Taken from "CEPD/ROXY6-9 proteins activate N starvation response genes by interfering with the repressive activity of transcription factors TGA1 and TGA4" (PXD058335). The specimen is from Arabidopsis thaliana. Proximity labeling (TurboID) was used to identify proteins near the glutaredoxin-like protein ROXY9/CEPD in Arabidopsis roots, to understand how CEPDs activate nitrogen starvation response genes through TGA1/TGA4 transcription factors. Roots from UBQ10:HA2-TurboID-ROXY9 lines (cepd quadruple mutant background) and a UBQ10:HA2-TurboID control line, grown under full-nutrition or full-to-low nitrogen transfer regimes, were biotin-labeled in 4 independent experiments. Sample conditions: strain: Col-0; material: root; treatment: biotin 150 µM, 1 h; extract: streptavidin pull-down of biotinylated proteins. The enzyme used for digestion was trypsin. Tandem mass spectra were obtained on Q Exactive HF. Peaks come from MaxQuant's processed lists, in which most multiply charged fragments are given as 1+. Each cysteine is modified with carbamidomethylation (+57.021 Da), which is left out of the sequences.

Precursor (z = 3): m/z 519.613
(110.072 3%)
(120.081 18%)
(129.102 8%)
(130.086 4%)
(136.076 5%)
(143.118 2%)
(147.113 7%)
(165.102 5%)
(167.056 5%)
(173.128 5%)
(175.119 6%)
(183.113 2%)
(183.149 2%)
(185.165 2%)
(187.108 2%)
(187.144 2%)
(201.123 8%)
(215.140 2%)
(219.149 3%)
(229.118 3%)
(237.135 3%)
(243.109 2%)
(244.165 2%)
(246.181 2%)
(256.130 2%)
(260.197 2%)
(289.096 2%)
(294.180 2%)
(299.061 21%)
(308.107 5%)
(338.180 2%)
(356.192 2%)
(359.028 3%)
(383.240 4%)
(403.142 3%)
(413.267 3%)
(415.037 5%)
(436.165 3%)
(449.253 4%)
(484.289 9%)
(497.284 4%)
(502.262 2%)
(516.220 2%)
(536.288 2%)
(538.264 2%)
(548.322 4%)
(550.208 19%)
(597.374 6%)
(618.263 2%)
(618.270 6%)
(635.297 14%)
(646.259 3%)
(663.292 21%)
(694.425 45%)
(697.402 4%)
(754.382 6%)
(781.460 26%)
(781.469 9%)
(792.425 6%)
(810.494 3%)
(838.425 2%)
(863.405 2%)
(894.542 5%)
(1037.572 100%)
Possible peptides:
#1 FCQNILSPLTHVK | high
Modified residues: only the fixed ones
Elemental formula: C70H113N19O19S
Intensity explained: 47%
Stretches of unproven order: F1-C2
Labelled peaks:
(110.072 3%) <imm. H>
(120.081 18%) <imm. F>
(129.102 8%) <y1-H2O>
(130.086 4%) <y1-NH3>
(136.076 5%) <?>
(143.118 2%) <?>
(147.113 7%) <y1>
(165.102 5%) <?>
(167.056 5%) <?>
(173.128 5%) <?>
(175.119 6%) <?>
(183.113 2%) <?>
(183.149 2%) <?>
(185.165 2%) <?>
(187.108 2%) <?>
(187.144 2%) <?>
(201.123 8%) <?>
(215.140 2%) <?>
(219.149 3%) <?>
(229.118 3%) <?>
(237.135 3%) <?>
(243.109 2%) <?>
(244.165 2%) <?>
(246.181 2%) <y2>
(256.130 2%) <?>
(260.197 2%) <?>
(289.096 2%) <?>
(294.180 2%) <?>
(299.061 21%) <?>
(308.107 5%) <b2>
(338.180 2%) <internal THV>
(356.192 2%) <internal QNI>
(359.028 3%) <?>
(383.240 4%) <y3>
(403.142 3%) <internal CQN>
(413.267 3%) <?>
(415.037 5%) <?>
(436.165 3%) <b3>
(449.253 4%) <internal PLTH>
(484.289 9%) <y4>
(497.284 4%) <?>
(502.262 2%) <?>
(516.220 2%) <internal CQNI>
(536.288 2%) <?>
(538.264 2%) <?>
(548.322 4%) <internal PLTHV>
(550.208 19%) <b4>
(597.374 6%) <y5>
(618.263 2%) <?>
(618.270 6%) <?>
(635.297 14%) <a5>
(646.259 3%) <b5-NH3>
(663.292 21%) <b5>
(694.425 45%) <y6>
(697.402 4%) <?>
(754.382 6%) <?>
(781.460 26%) <y7>
(781.469 9%) <?>
(792.425 6%) <?>
(810.494 3%) <?>
(838.425 2%) <?>
(863.405 2%) <b7>
(894.542 5%) <y8>
(1037.572 100%) <?>